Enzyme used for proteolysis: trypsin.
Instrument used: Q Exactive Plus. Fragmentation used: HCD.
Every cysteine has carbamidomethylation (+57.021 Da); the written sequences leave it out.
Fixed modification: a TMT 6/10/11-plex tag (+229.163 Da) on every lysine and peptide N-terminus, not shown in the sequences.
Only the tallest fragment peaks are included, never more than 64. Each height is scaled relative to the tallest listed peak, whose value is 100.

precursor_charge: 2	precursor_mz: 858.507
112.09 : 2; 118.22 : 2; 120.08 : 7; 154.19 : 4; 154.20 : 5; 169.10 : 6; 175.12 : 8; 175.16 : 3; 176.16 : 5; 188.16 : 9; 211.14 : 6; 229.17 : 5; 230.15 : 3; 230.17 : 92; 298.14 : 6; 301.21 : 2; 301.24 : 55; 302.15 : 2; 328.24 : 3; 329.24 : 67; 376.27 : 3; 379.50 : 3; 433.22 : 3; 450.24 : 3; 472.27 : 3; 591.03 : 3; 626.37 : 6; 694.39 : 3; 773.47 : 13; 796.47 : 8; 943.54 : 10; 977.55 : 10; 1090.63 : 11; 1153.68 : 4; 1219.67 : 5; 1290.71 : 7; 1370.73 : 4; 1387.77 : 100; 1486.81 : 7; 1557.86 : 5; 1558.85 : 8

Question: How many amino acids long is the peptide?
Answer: 13 residues.

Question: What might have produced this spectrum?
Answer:
1) VPAELGFPIIFQR [very strong]

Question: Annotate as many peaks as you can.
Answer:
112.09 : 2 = R-NH3 immonium; 118.22 : 2 = unknown; 120.08 : 7 = F immonium; 154.19 : 4 = unknown; 154.20 : 5 = unknown; 169.10 : 6 = PA internal; 175.12 : 8 = y1+; 175.16 : 3 = unknown; 176.16 : 5 = unknown; 188.16 : 9 = unknown; 211.14 : 6 = PI internal; 229.17 : 5 = unknown; 230.15 : 3 = unknown; 230.17 : 92 = whole tag; 298.14 : 6 = PAE internal; 301.21 : 2 = unknown; 301.24 : 55 = a1+; 302.15 : 2 = GFP internal; 328.24 : 3 = unknown; 329.24 : 67 = b1+; 376.27 : 3 = unknown; 379.50 : 3 = unknown; 433.22 : 3 = y3-NH3+; 450.24 : 3 = y3+; 472.27 : 3 = unknown; 591.03 : 3 = unknown; 626.37 : 6 = b4+; 694.39 : 3 = y12++; 773.47 : 13 = y6+; 796.47 : 8 = b6+; 943.54 : 10 = b7+; 977.55 : 10 = y8+; 1090.63 : 11 = y9+; 1153.68 : 4 = b9+; 1219.67 : 5 = y10+; 1290.71 : 7 = y11+; 1370.73 : 4 = y12-NH3+; 1387.77 : 100 = y12+; 1486.81 : 7 = unknown; 1557.86 : 5 = unknown; 1558.85 : 8 = unknown

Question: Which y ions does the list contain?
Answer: y1, y3, y6, y8, y9, y10, y11 and y12.

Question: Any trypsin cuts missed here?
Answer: Count: 0.

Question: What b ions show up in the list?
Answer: b1, b4, b6, b7 and b9.

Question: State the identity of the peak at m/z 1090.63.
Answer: Ion y9+ is the peak at m/z 1090.63: the last 9 residues (LGFPIIFQR), charge 1+.